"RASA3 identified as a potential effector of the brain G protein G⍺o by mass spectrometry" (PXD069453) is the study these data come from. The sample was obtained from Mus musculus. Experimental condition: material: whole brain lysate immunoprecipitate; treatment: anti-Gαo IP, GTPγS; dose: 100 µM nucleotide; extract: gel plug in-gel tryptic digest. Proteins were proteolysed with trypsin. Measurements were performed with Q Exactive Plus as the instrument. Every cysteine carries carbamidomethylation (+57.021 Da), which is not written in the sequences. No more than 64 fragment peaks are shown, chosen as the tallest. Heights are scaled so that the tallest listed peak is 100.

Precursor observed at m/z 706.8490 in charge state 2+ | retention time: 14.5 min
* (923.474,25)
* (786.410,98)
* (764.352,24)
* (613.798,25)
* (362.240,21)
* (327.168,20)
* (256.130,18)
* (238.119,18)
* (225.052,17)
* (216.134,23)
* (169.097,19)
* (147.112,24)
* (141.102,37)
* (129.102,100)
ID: APSAYHHASESKK, probability 99%
Formula: C61H93N19O20; Error: -0.7 ppm; Bonds covered: 8 of 12; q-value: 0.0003; Protein: Protein bassoon (Bsn, O88737); Protein positions: 3720-3732; Species: Mus musculus; Precursor neutral mass: 1411.683 Da; Residues the ladder does not order: A1-P2, A8-E10, S11-K12
Fragment matches:
129.102: y1-H2O
141.102: a2
147.112: y1
169.097: b2
216.134: internal SK
238.119: b3-H2O
256.130: b3
327.168: b4
362.240: y3
613.798: y11-H2O^2
764.352: b7
786.410: y7
923.474: y8